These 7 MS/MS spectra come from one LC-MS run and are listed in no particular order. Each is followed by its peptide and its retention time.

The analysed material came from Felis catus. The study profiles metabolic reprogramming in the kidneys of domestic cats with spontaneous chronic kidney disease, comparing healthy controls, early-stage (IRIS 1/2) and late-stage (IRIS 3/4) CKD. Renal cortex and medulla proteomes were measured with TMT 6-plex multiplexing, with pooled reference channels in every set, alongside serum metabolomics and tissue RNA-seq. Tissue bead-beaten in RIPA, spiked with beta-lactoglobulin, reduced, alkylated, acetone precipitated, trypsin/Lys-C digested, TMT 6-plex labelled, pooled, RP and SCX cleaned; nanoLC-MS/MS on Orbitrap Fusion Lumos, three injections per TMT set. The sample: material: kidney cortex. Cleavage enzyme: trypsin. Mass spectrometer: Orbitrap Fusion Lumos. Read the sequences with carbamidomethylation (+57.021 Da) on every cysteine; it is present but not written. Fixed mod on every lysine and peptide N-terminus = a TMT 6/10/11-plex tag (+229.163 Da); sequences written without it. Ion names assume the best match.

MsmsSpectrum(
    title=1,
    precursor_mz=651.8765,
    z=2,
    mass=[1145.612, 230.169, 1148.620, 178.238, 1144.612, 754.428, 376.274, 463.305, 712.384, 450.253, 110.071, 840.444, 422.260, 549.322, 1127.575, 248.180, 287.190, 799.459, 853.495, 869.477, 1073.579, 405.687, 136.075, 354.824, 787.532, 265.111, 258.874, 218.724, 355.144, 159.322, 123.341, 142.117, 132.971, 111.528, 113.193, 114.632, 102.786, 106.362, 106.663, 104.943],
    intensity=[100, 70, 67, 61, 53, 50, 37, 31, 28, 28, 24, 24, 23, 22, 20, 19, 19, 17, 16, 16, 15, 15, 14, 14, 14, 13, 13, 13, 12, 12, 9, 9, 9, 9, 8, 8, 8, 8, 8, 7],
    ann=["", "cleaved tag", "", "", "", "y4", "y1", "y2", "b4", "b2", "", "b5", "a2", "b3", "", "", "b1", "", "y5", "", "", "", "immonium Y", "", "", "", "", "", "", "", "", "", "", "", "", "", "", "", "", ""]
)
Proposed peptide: GYVYQSK [0.99]
tR = 34.7 min

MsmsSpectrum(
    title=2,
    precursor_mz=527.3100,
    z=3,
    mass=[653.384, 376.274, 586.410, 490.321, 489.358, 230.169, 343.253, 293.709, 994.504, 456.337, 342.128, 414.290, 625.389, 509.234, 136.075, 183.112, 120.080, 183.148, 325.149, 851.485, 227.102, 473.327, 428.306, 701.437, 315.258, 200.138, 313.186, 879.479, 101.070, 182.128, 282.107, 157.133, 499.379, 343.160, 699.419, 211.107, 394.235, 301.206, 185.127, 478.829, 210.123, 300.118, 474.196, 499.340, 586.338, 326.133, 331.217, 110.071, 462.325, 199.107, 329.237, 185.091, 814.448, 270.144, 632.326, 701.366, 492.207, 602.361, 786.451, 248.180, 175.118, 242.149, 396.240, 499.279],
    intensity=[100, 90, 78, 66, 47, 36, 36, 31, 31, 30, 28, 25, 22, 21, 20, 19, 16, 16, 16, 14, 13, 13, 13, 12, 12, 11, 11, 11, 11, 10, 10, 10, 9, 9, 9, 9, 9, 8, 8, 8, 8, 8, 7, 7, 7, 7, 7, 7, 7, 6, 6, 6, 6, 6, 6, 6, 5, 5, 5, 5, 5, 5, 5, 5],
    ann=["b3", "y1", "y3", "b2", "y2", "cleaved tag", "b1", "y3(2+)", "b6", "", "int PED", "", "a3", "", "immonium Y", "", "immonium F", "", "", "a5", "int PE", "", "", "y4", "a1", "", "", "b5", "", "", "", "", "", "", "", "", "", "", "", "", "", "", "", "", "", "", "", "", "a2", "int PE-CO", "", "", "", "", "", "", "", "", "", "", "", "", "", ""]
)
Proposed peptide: LFYPEDPIK [0.99]
tR = 128.6 min

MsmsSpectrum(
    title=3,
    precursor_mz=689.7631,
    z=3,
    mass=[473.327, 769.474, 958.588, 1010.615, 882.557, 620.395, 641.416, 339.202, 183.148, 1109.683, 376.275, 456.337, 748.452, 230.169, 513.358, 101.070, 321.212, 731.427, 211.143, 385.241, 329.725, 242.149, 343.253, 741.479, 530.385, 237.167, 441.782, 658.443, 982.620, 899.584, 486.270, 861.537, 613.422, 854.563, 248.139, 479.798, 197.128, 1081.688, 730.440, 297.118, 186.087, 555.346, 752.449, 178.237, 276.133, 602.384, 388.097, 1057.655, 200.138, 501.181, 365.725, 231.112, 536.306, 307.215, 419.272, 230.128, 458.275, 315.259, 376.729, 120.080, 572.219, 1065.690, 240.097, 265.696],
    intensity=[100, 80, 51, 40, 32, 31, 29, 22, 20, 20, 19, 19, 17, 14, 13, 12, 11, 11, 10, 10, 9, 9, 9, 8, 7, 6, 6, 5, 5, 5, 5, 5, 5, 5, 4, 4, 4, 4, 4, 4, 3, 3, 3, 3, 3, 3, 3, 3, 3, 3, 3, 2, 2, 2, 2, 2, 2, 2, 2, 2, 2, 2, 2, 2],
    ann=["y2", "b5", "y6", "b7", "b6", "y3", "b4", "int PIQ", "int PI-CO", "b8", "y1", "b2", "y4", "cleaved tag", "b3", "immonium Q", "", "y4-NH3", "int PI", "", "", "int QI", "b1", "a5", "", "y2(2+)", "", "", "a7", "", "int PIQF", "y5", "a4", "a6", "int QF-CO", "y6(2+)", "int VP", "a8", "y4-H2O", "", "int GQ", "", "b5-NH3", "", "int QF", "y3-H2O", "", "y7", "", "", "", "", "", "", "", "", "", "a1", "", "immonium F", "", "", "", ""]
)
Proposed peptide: LLGQQIQVPIQFPK [0.99]
tR = 149.1 min

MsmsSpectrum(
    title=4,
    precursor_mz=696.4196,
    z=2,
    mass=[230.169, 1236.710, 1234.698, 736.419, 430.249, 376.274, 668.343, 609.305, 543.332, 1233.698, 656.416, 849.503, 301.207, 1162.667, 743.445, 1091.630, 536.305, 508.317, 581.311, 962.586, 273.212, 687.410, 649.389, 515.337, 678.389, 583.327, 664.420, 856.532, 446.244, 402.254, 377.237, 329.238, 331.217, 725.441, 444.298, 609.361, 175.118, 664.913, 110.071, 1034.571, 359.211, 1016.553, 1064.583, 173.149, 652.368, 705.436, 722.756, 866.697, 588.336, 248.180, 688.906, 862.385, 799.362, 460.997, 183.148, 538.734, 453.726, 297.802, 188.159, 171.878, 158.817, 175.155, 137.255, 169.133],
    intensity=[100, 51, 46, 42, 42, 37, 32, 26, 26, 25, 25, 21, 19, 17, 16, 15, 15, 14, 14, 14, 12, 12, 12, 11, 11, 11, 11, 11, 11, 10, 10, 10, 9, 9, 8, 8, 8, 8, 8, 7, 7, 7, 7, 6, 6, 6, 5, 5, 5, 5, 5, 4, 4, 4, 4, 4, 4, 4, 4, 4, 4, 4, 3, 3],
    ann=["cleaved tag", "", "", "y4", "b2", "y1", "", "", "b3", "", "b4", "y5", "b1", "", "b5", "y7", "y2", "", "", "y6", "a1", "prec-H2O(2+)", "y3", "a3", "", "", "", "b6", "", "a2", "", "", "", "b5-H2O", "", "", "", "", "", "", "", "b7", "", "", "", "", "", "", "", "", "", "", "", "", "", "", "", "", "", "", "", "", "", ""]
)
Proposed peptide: AEIISLCK [0.99]
tR = 100.5 min

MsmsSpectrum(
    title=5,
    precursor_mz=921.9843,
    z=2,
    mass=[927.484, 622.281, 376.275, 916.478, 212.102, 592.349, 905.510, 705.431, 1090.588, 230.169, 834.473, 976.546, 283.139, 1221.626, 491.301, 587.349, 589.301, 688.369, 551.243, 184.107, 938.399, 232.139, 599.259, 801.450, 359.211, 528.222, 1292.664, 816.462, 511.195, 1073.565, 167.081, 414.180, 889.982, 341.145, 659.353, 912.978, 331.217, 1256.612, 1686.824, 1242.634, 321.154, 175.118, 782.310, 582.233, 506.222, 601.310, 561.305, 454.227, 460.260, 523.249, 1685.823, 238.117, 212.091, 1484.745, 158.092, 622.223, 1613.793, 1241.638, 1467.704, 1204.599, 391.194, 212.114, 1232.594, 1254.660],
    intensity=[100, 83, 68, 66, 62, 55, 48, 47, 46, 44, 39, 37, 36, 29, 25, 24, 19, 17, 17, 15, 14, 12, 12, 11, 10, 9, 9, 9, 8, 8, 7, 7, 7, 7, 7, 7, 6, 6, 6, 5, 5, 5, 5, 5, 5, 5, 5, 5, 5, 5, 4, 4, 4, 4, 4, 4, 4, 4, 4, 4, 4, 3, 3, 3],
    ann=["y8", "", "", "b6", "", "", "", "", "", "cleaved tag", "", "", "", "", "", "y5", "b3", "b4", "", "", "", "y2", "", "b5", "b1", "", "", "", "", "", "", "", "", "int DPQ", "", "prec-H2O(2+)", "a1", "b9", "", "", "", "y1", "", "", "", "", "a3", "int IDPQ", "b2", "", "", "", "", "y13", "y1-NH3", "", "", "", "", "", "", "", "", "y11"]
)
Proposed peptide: ETEVIDPQDLLEGR [0.99]
tR = 135.7 min

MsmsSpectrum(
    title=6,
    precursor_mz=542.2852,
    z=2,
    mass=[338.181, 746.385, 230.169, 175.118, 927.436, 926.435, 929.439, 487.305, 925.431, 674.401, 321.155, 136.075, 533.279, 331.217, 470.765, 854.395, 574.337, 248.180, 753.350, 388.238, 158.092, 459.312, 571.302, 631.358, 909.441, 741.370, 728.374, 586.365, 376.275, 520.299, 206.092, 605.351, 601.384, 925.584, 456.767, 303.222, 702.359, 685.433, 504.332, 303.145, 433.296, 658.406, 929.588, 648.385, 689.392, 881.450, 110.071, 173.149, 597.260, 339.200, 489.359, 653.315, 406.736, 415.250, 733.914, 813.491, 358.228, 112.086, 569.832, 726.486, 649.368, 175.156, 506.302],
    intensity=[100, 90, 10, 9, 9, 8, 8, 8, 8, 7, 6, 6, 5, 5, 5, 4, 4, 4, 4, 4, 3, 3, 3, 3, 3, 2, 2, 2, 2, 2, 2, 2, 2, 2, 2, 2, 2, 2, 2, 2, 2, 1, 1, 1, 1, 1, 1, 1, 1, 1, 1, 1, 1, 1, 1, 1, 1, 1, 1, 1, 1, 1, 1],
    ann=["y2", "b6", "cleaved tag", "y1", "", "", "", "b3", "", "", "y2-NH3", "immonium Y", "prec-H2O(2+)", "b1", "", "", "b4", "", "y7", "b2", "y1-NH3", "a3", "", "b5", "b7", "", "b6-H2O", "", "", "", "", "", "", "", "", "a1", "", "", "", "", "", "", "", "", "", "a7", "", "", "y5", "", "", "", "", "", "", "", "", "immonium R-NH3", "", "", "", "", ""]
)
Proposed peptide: TGVSGDYR [0.99]
tR = 23.0 min

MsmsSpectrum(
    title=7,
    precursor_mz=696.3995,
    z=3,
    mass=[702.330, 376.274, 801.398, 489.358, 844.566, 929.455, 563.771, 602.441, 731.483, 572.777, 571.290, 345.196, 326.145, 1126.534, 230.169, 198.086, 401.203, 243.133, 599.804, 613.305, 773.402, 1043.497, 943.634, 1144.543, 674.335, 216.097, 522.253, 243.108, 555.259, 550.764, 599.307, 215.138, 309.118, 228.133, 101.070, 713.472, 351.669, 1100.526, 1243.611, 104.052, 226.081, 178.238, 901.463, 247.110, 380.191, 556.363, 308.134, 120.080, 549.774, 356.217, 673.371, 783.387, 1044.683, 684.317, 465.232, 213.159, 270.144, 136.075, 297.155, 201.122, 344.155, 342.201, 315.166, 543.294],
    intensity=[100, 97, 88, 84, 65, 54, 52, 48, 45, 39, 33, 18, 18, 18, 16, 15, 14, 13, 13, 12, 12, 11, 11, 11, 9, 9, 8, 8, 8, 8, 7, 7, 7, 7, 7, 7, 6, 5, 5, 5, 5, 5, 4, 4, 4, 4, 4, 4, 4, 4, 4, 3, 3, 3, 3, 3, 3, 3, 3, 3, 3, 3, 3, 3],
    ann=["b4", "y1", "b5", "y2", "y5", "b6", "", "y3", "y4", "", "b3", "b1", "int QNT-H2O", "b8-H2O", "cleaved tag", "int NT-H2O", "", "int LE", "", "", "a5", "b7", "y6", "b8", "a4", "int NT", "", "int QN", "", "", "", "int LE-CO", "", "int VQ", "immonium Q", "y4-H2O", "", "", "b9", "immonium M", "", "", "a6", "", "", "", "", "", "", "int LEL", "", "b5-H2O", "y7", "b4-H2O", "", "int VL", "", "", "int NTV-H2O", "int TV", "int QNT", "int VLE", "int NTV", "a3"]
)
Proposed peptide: DPEMVQNTVLELIK [0.99]
tR = 155.4 min